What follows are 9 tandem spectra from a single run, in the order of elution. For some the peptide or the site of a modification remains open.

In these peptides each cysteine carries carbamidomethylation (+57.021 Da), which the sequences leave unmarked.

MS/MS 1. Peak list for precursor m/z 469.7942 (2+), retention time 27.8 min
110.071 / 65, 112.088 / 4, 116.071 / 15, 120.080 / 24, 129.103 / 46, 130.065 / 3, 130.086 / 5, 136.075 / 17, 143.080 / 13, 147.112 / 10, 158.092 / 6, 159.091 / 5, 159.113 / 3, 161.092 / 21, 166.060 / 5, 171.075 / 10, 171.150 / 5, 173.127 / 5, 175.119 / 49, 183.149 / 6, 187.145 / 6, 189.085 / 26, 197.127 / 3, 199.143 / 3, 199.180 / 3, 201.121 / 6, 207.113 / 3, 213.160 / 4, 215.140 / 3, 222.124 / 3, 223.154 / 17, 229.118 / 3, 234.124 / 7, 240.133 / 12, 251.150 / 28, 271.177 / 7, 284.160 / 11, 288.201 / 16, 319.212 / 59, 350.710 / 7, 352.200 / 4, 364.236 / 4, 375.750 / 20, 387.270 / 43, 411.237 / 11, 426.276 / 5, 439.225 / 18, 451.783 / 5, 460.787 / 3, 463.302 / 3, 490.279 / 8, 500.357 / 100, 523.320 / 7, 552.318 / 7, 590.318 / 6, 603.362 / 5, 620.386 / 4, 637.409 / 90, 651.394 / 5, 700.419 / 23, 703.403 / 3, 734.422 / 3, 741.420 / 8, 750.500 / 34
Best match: HSLTLLVR
Est. probability: 55%
Close rivals: HLSTLLVR (confidence 5%)
Two adjacent residues could be the other way round.
Annotation for the first candidate: imm. H = 110.071; imm. R-NH3 = 112.088; y_1-NH3 = 158.092; y_1 = 175.119; y_3 = 387.270; a_4 = 411.237; b_4 = 439.225; parent-H2O^2+ = 460.787; y_4 = 500.357; b_5 = 552.318

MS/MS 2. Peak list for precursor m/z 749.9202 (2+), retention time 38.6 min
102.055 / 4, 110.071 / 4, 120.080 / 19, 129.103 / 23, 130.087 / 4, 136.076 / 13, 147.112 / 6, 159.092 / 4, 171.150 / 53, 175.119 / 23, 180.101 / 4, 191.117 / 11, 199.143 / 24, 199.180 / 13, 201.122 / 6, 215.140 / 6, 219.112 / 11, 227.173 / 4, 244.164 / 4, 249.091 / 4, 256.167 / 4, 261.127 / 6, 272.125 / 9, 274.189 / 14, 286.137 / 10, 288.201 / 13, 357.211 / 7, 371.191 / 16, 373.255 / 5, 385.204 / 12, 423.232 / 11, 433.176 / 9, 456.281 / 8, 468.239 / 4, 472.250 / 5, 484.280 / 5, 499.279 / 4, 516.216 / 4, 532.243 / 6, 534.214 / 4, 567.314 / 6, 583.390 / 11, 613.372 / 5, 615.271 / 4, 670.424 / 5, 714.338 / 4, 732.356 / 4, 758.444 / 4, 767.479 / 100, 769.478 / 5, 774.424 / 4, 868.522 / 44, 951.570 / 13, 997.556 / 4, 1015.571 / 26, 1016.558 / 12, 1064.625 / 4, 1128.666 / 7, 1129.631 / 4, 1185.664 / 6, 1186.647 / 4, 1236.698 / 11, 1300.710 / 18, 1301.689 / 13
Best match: VVGDLM(+15.99)TPSPLVVR
Est. probability: 99%
Annotation: a_2 = 171.150; y_1 = 175.119; b_2 = 199.143; int M(+15.99)T = 249.091; b_3 = 256.167; int LM(+15.99) = 261.127; int VGD = 272.125; y_2 = 274.189; b_4 = 371.191; y_3 = 373.255; int GDLM(+15.99) = 433.176; a_5 = 456.281; b_5 = 484.280; y_9-H2O^2+ = 499.279; b_6-CH4SO = 567.314; y_5 = 583.390; y_6 = 670.424; b_7-H2O = 714.338; b_7 = 732.356; y_7 = 767.479; y_8 = 868.522; y_9-CH4SO = 951.570; y_9-H2O = 997.556; y_9 = 1015.571; y_10 = 1128.666; y_12-CH4SO = 1236.698; y_12 = 1300.710

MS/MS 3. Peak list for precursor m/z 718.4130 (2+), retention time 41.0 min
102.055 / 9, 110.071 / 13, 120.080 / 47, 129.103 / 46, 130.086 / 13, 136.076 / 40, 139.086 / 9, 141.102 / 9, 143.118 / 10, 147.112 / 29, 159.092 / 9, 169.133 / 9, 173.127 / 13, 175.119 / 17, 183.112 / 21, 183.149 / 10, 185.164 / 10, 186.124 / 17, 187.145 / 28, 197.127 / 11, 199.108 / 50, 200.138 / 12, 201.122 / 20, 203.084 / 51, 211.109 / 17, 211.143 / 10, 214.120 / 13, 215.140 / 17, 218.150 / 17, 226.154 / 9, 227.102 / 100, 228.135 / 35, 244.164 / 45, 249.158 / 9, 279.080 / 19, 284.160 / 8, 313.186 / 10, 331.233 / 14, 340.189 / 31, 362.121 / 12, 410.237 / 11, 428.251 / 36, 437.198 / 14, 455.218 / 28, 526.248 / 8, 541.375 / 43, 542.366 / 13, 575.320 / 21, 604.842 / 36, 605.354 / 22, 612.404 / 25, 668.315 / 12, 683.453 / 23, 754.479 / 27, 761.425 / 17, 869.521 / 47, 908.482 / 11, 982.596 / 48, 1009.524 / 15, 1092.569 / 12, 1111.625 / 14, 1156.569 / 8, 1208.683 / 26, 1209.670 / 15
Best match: LNPELDAAAPILAK
Est. probability: 99%
Annotation: imm. E = 102.055; y_1-H2O = 129.103; y_1-NH3 = 130.086; y_1 = 147.112; a_2 = 200.138; y_2-NH3 = 201.122; b_2-NH3 = 211.109; int AAA = 214.120; y_2 = 218.150; b_2 = 228.135; y_3 = 331.233; int PEL = 340.189; b_4-NH3 = 437.198; int PELDA = 526.248; y_5 = 541.375; y_12^2+ = 604.842; y_6 = 612.404; y_7 = 683.453; y_8 = 754.479; y_9 = 869.521; y_10 = 982.596; y_11 = 1111.625; y_12 = 1208.683

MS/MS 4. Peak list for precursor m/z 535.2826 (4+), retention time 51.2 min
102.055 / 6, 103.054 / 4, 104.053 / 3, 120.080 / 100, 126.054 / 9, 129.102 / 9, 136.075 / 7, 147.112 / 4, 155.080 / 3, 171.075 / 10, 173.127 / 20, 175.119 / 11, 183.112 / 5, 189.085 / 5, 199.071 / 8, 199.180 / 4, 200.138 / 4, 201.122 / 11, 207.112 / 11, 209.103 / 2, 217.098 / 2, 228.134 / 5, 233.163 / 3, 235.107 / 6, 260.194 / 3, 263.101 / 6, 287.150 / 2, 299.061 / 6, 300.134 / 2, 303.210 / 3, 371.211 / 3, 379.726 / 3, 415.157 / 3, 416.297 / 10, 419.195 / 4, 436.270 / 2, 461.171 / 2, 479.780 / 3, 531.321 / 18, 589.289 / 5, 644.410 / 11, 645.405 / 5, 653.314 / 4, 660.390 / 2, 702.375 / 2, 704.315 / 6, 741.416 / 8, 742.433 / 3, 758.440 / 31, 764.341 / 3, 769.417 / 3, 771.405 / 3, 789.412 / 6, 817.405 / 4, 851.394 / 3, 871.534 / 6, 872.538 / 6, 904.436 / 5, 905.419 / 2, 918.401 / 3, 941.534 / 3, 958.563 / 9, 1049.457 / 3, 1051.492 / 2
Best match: ESFDFRPGMISINLDLKR
Est. probability: 90%
Annotation: a_1 = 102.055; imm. M = 104.053; imm. F = 120.080; int PG = 155.080; int IS-CO = 173.127; y_1 = 175.119; int IS-H2O = 183.112; a_2 = 189.085; b_2-H2O = 199.071; y_3-NH3^2+ = 200.138; int IS = 201.122; int SF-CO = 207.112; int SF-H2O = 217.098; int IN = 228.134; int SF = 235.107; int FD = 263.101; y_2 = 303.210; y_6-NH3^2+ = 371.211; y_6^2+ = 379.726; y_3 = 416.297; y_7^2+ = 436.270; b_4-H2O = 461.171; y_8^2+ = 479.780; y_4 = 531.321; y_5 = 644.410; y_6-NH3 = 741.416; y_6 = 758.440; b_6-H2O = 764.341; y_7 = 871.534; y_7 iso1 = 872.538; b_8-H2O = 918.401; y_8-NH3 = 941.534; y_8 = 958.563; b_9-H2O = 1049.457

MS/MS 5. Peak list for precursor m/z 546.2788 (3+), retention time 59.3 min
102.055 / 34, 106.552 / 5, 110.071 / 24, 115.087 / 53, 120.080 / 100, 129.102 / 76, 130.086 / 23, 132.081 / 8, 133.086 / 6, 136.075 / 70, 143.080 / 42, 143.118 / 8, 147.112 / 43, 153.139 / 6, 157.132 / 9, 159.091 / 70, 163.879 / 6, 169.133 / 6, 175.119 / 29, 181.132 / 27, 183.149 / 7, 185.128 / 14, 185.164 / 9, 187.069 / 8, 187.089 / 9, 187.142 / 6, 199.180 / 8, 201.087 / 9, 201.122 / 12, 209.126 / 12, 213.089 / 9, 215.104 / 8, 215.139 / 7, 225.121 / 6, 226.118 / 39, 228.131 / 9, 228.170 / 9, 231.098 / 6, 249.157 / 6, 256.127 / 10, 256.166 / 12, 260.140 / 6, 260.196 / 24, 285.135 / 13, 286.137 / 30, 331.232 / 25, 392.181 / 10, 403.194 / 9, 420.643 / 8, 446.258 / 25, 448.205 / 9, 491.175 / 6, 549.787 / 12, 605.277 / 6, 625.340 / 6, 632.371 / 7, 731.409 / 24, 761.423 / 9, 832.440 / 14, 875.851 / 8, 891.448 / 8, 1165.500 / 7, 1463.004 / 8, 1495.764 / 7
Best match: AALYDAAETWVDALK
Est. probability: 99%
Annotation: imm. E = 102.055; a_2 = 115.087; y_1-H2O = 129.102; y_1-NH3 = 130.086; imm. Y = 136.075; b_2 = 143.080; y_1 = 147.112; imm. W = 159.091; a_3 = 228.170; b_3 = 256.166; y_2 = 260.196; int VDA = 286.137; y_3 = 331.232; int LYD = 392.181; y_4 = 446.258; y_6 = 731.409; y_7 = 832.440

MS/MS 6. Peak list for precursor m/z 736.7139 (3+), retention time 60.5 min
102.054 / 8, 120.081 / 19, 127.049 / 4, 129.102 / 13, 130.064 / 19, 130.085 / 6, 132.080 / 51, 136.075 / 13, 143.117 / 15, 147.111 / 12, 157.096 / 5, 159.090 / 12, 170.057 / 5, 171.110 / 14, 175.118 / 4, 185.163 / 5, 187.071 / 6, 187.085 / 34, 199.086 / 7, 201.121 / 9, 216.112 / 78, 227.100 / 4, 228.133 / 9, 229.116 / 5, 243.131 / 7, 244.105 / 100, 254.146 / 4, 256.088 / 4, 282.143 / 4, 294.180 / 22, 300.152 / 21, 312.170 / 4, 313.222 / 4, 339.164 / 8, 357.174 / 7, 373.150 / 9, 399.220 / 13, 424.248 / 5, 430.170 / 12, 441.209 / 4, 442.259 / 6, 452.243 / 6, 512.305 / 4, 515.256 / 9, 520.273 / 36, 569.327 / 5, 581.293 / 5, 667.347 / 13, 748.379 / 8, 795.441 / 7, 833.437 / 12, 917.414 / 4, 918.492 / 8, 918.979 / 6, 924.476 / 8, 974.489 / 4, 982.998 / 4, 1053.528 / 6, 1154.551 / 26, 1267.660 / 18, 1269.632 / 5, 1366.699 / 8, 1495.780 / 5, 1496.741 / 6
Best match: GWEGIGLEVITEEKFPEFK
Est. probability: 99%
Annotation: imm. E = 102.054; imm. F = 120.081; y_1-H2O = 129.102; y_1-NH3 = 130.085; int GI-CO = 143.117; y_1 = 147.111; imm. W = 159.090; int GI = 171.110; int EG = 187.071; int EV-CO = 201.121; a_2 = 216.112; int PE = 227.100; int GIG = 228.133; int EV = 229.116; int LE = 243.131; b_2 = 244.105; int EGI-H2O = 282.143; y_2 = 294.180; int EGI = 300.152; int EGIG = 357.174; b_3 = 373.150; int GLEV = 399.220; b_4 = 430.170; y_4 = 520.273; y_5 = 667.347; y_12^2+ = 748.379; y_6 = 795.441; y_14^2+ = 833.437; y_16^2+ = 918.492; y_7 = 924.476; y_17-NH3^2+ = 974.489; y_17^2+ = 982.998; y_8 = 1053.528; y_9 = 1154.551; y_10 = 1267.660; y_11 = 1366.699; y_12 = 1495.780

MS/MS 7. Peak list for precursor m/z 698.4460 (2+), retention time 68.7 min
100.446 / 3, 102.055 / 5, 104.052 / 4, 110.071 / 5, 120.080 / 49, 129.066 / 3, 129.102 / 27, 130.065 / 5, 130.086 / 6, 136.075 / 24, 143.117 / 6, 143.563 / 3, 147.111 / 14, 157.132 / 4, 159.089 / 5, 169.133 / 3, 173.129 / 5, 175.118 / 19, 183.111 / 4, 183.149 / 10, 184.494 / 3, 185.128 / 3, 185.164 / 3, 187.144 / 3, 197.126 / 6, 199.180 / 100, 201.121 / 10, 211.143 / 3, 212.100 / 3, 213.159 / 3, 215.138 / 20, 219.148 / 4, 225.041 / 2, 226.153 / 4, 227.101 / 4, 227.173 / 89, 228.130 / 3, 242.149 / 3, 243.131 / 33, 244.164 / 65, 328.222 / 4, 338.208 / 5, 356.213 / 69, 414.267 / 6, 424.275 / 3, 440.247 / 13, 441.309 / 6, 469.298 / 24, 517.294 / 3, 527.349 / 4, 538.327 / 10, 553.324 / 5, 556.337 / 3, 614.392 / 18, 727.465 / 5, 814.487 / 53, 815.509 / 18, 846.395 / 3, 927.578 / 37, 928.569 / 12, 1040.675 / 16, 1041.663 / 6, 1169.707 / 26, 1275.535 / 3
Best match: LLELISLSLGLPK
Est. probability: 99%
Annotation: imm. E = 102.055; y_1-H2O = 129.102; y_1-NH3 = 130.086; y_1 = 147.111; int IS-CO = 173.129; int IS-H2O = 183.111; int LP-CO = 183.149; a_2 = 199.180; int IS = 201.121; int LP = 211.143; int LE-CO = 215.138; y_2-H2O = 226.153; b_2 = 227.173; int LE = 243.131; y_2 = 244.164; a_3 = 328.222; b_3-H2O = 338.208; b_3 = 356.213; y_4 = 414.267; b_4 = 469.298; y_5 = 527.349; y_6 = 614.392; y_7 = 727.465; y_8 = 814.487; y_9 = 927.578; y_10 = 1040.675; y_11 = 1169.707

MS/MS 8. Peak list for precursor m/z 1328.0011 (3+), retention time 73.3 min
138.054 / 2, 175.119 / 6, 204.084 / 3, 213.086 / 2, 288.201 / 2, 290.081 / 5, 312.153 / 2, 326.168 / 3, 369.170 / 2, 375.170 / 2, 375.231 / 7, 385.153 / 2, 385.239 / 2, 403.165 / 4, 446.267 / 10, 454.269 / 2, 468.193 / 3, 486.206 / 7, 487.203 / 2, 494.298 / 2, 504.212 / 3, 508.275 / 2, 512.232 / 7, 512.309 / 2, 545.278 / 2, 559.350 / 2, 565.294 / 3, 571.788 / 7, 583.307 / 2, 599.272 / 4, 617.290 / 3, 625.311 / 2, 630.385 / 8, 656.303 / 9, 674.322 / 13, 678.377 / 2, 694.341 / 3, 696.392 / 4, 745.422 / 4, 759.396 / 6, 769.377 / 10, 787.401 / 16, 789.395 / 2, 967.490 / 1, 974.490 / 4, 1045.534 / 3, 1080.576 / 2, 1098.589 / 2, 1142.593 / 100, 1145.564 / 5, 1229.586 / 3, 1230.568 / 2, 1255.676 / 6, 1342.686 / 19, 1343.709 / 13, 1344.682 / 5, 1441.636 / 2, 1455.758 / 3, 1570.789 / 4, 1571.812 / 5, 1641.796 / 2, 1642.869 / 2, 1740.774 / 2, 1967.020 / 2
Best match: ECITLGIPTISLIDTNCNPDLADISIPANDDAIASIR
Est. probability: 99%
Annotation: y_1 = 175.119; int PD = 213.086; y_2 = 288.201; b_2 = 290.081; a_3 = 375.170; y_3 = 375.231; b_3-H2O = 385.153; b_3 = 403.165; y_4 = 446.267; b_4-H2O = 486.206; b_4 = 504.212; int PDLAD = 512.232; int PTISL = 512.309; y_5 = 559.350; y_11^2+ = 571.788; b_5 = 617.290; y_6 = 630.385; b_6-H2O = 656.303; b_6 = 674.322; y_7 = 745.422; b_7-H2O = 769.377; b_7 = 787.401; b_9-H2O = 967.490; y_9 = 974.490; y_10 = 1045.534; b_10-H2O = 1080.576; b_10 = 1098.589; y_11 = 1142.593; y_12 = 1255.676; y_13 = 1342.686; y_14 = 1455.758; y_15 = 1570.789; y_19 = 1967.020

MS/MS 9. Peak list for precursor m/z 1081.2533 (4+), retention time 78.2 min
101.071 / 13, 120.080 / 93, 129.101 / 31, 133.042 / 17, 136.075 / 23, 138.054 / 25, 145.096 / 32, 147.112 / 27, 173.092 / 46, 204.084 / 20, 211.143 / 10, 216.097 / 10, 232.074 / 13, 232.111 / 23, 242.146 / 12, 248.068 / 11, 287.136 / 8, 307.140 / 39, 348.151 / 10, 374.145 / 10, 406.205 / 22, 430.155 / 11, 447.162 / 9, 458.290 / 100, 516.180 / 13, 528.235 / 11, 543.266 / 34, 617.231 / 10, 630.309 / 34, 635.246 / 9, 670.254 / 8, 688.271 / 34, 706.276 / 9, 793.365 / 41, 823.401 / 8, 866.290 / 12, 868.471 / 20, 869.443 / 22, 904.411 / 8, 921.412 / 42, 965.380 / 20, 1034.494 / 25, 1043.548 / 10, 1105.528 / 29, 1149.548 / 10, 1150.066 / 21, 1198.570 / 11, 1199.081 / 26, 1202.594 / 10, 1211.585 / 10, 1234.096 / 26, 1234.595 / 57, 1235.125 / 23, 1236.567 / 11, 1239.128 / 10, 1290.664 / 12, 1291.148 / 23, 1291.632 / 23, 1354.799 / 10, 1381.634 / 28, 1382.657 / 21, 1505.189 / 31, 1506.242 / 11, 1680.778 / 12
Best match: TASCGGTACVNSFGDEQLAVDM(+15.99)LADKLLFEALQYSHVCK
Est. probability: 90%
Annotation: imm. Q = 101.071; imm. F = 120.080; y_1-H2O = 129.101; imm. C(cam) = 133.042; imm. Y = 136.075; a_2 = 145.096; y_1 = 147.112; b_2 = 173.092; int GGT = 216.097; int AC = 232.074; int QL = 242.146; int SC = 248.068; y_2 = 307.140; int FEA = 348.151; int CVN = 374.145; y_3 = 406.205; int GDEQ = 430.155; b_6-H2O = 516.180; y_4 = 543.266; b_7-H2O = 617.231; y_5 = 630.309; b_7 = 635.246; b_8-H2O = 688.271; b_8 = 706.276; y_6 = 793.365; b_9 = 866.290; y_14^2+ = 868.471; y_7-NH3 = 904.411; y_7 = 921.412; b_10 = 965.380; y_8 = 1034.494; y_9 = 1105.528; y_20^2+ = 1198.570; y_20^2+ iso1 = 1199.081; y_21^2+ = 1234.096; y_10 = 1234.595; y_22^2+ = 1290.664; y_11 = 1381.634

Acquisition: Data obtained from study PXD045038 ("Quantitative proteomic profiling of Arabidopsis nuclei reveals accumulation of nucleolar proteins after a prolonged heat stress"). Taxonomy: Arabidopsis thaliana. The study asks how heat stress changes the nuclear proteome of Arabidopsis seedlings. Nuclei were isolated from 15-day-old Col-0 seedlings at 22 °C, after 37 °C for 4 h or 24 h, and after 24 h recovery at 22 °C, with three biological replicates each, and analysed by label-free quantification. Experimental condition: strain: Col-0; material: seedling nuclei; time: 15-day-old seedlings; medium: MS medium with 1% sucrose; extract: nuclear protein extract. The digest was prepared with trypsin. These spectra were measured on Q Exactive Plus.